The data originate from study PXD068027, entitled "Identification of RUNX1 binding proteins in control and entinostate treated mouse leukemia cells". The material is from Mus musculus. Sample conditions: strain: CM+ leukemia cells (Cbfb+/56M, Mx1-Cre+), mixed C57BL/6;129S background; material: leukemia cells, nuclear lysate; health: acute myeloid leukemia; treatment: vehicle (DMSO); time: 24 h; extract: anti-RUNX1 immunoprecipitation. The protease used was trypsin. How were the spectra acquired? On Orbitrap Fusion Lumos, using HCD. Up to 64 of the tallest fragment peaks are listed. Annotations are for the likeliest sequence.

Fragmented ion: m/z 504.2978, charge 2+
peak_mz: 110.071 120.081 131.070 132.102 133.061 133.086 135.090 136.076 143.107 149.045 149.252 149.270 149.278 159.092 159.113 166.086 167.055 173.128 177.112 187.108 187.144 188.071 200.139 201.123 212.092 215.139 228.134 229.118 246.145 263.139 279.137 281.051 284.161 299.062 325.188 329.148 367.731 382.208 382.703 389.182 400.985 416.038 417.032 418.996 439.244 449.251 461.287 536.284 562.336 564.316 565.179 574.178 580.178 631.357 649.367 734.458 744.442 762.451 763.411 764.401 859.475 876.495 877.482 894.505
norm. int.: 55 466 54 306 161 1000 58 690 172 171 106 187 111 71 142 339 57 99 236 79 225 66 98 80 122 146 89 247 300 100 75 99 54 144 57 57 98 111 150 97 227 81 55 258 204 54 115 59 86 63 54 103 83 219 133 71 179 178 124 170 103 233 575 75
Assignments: 132.102: y1, 246.145: y2, 894.505: y8, 461.287: b4, 562.336: b5, 649.367: b6, 325.188: b6^2+, 762.451: b7, 876.495: b8, 228.134: y2-H2O, 229.118: y2-NH3, 877.482: y8-NH3, 439.244: y8-NH3^2+, 631.357: b6-H2O, 744.442: b7-H2O, 859.475: b8-NH3, 734.458: a7, 449.251: int. PLHT, 536.284: int. PLHTS, 110.071: immonium H
Best hit: LPLHTSINL
ID confidence: 99%
PTMs: none
Molecular formula: C46H78N12O13
Calculated monoisotopic mass: 1006.5811 Da
Precursor error: -0.1 ppm
Intensity explained: 32%
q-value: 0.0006
From protein: Kinesin-like protein KIF11 (Kif11, Q6P9P6)
Protein positions: 1044-1052
Protein's organism: Mus musculus
Measured neutral mass: 1006.581 Da
Order not shown by the fragments: P2-H4